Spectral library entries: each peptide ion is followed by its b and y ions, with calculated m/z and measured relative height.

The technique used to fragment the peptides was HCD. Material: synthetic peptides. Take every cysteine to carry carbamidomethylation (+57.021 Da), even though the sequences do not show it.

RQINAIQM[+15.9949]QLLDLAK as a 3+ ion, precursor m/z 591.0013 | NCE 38
147.113 160 y1
218.150 150 y2
256.651 110 b4++
285.167 60 b2
292.169 130 b5++
331.234 140 y3
348.711 30 b6++
398.251 90 b3
412.741 10 b7++
446.261 170 y4
486.258 40 b8++
512.294 330 b4
559.345 190 y5
583.331 999 b5
672.429 130 y6
696.415 370 b6
800.488 60 y7
824.474 140 b7
947.523 60 y8
971.509 10 b8
1075.582 20 y9

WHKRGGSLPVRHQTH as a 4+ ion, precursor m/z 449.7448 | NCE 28
156.077 300 y1
324.146 100 b2
437.736 50 y7++
448.913 50 y12+++
491.611 649 y13+++
513.952 100 b13+++
537.298 999 y14+++
547.634 200 b14+++

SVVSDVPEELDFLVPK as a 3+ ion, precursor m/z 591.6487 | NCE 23
187.108 140 b2
244.166 859 y2
343.234 280 y3
416.252 200 y7++
456.318 130 y4
488.235 70 b5
587.304 809 b6
593.821 809 y10++
603.386 210 y5
718.413 999 y6
793.919 280 y14++
813.399 240 b8
831.497 360 y7
942.441 619 b9
960.540 160 y8
1170.552 90 b11
1186.635 130 y10

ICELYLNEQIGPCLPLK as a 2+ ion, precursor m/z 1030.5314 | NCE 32
147.113 80 y1
260.197 60 y2
274.122 340 b2
357.250 719 y3
403.165 999 b3
470.334 70 y4
516.249 210 b4
679.312 170 b5
727.417 260 y6
784.439 739 y7
792.396 80 b6
897.523 260 y8
1025.581 190 y9
1154.624 80 y10
1268.667 350 y11
1381.751 350 y12
1544.814 260 y13

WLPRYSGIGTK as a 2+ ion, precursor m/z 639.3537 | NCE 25
147.113 350 y1
248.160 110 y2
300.171 290 b2
305.182 250 y3
418.266 30 y4
475.287 40 y5
489.772 999 y9++
515.777 40 b9++
546.314 120 y10++
553.325 30 b4
562.320 30 y6
566.301 40 b10++
725.383 30 y7
803.420 50 b6
860.441 50 b7
973.525 240 b8
978.537 859 y9
1030.547 190 b9
1091.621 40 y10
1131.595 240 b10

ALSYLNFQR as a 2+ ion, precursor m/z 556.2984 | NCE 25
175.119 60 y1
185.128 410 b2
272.160 140 b3
303.178 50 y2
339.190 20 y5++
420.722 40 y6++
435.224 50 b4
450.246 90 y3
464.238 130 y7++
520.780 40 y8++
548.308 30 b5
564.289 380 y4
677.373 430 y5
840.436 270 y6
927.468 999 y7

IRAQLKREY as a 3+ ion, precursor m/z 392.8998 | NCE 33
171.118 10 b3++
182.081 160 y1
235.148 80 b4++
270.192 290 b2
298.164 40 y4++
341.230 260 b3
354.706 60 y5++
454.253 70 y7++
467.225 679 y3
469.288 999 b4
498.309 40 b8++
532.304 380 y8++
582.372 110 b5
595.320 939 y4
708.404 300 y5
710.467 60 b6
836.462 30 y6
907.500 40 y7